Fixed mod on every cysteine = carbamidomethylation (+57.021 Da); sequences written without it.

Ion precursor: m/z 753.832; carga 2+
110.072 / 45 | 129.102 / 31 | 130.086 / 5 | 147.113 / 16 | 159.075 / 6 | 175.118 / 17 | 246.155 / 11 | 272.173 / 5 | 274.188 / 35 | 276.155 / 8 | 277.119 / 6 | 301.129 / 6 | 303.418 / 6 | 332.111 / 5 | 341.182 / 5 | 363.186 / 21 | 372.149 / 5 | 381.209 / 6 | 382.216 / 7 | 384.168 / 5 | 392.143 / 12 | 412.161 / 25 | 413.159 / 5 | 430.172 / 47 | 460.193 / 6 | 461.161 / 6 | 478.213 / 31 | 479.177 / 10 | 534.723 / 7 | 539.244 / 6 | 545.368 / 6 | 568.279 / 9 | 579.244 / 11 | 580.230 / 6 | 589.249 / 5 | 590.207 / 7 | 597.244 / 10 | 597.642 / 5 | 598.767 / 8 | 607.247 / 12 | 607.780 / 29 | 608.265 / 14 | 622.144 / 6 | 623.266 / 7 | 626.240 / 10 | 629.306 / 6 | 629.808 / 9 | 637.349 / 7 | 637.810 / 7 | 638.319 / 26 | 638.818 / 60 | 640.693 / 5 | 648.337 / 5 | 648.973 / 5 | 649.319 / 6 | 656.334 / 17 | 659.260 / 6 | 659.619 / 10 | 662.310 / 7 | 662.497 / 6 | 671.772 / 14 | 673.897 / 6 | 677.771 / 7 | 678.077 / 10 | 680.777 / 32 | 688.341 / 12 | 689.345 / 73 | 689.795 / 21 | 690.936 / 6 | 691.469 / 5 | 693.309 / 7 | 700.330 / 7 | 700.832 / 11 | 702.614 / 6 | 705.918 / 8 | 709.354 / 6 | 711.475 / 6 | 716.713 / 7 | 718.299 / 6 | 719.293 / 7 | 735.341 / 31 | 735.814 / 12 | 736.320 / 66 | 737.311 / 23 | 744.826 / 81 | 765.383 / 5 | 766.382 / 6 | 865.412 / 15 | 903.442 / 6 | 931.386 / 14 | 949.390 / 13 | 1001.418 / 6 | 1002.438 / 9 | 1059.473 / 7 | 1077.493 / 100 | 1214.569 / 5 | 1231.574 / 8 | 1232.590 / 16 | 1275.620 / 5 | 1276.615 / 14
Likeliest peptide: EYHPDKNPNAGDK with a sodium ion in place of a proton (+21.982 Da) (unlocalised)
Certainty: high
Protein match: DnaJ homolog subfamily A member 2 (DNAJA2, O60884)
Protein's organism: Homo sapiens
Fragment annotation: 147.113 y_1+; 623.266 y_6+; 737.311 y_7+; 865.412 y_8+; 1077.493 y_10+; 539.244 y_10++; 1214.569 y_11+; 607.780 y_11++; 430.172 b_3+; 680.777 b_12++; 129.102 y_1-H2O+; 130.086 y_1-NH3+; 1059.473 y_10-H2O+; 598.767 y_11-H2O++; 412.161 b_3-H2O+; 671.772 b_12-H2O++; 744.826 precursor-H2O++; 341.182 PDK internal; 110.072 imm. H

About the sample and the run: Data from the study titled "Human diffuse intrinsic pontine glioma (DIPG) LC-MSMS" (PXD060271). In terms of species, the sample is from Homo sapiens. Proteins were cut into peptides with trypsin. These are HCD spectra acquired on Q Exactive HF.